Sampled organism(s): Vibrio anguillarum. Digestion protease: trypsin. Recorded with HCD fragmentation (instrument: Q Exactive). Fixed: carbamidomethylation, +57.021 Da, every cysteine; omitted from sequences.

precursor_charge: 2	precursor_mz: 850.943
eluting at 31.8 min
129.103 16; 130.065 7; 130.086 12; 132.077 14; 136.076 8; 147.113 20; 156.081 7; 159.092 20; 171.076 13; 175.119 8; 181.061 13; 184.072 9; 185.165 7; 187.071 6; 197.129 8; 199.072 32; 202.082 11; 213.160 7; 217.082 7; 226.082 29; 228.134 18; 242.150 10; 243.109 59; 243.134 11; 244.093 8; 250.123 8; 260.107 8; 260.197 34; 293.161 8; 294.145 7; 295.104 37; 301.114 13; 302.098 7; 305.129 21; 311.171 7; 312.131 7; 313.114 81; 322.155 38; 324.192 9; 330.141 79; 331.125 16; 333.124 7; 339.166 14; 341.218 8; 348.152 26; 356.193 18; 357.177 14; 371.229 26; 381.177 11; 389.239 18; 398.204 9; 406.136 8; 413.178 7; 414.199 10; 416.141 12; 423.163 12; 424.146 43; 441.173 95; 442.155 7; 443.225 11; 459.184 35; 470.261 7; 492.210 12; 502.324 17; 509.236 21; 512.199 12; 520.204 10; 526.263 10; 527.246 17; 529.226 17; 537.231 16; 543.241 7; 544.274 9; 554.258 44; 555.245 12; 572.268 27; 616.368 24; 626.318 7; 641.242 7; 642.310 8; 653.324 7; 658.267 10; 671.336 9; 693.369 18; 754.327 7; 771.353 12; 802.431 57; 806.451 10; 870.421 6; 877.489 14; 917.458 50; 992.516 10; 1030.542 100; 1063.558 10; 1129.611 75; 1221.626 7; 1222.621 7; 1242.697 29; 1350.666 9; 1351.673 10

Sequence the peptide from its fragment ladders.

The precursor ion at m/z 850.943 carries charge 2+, so its neutral mass is 1699.871 Da.

y series read C-terminus first; origin at water plus a proton (19.018):
y1 147.113: +128.095 = K
y2 260.197: +113.084 = L/I
y3 389.239: +129.042 = E
y4 502.324: +113.085 = L/I
y5 616.368: +114.044 = N
y? 802.431: +186.063 = tentatively W, or A + D, or E + G, order unknown
y? 917.458: +115.027 = D
y? 1030.542: +113.084 = L/I
y? 1129.611: +99.069 = V
y? 1242.697: +113.086 = L/I
Subtracting the last y ion from MH+: 458.18 = an unassigned stretch

Here is the b series, read from the N-terminus and starting from a proton (1.007):
b2 217.082: +216.075 = tentatively D + T, or E + S, order unknown
b3 331.125: +114.043 = N
b4 459.184: +128.059 = Q
b5 572.268: +113.084 = L/I
b6 671.336: +99.068 = V

Putting the steps together: [216.075 Da]NQLVLD[186.063 Da]NLELK. This is not a full sequence. Mass does not tell L from I, so L stands for either.

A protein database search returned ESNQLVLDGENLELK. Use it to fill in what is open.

ES accounts for the 216.075 gap (calc. 216.075).
GE accounts for the 186.063 gap (calc. 186.064).
Peptide mass: 1699.863 Da (calculated).

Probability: 99%
Interpreted peaks: y9 (1030.542), b4-H2O (441.173), b3-H2O (313.114), int. SNQ (330.141), y10 (1129.611), int. NQ (243.109), y7 (802.431), y8 (917.458), b5-H2O (554.258), b4 (459.184), y2 (260.197), b2-H2O (199.072), int. EN-H2O (226.082), y11 (1242.697), b5 (572.268), y3-H2O (371.229), y5 (616.368), y1 (147.113), int. NQL (356.193), int. NL (228.134), y3 (389.239), y4 (502.324), y1-H2O (129.103), b3 (331.125), int. ENL (357.177), int. ENL-H2O (339.166), int. GEN (301.114), y1-NH3 (130.086), int. DGEN (416.141), b5-NH3 (555.245), int. SNQL (443.225), int. LE (243.134), int. SN (202.082), int. GENL (414.199), int. QL (242.150), int. SN-H2O (184.072), a5 (544.274), b6 (671.336), int. EN (244.093), int. QLV (341.218), int. LV (213.160), b2 (217.082), int. DGE (302.098), b4-NH3 (442.155), int. LV-CO (185.165), int. SNQ-H2O (312.131), b6-H2O (653.324), int. NLEL (470.261), int. GE (187.071)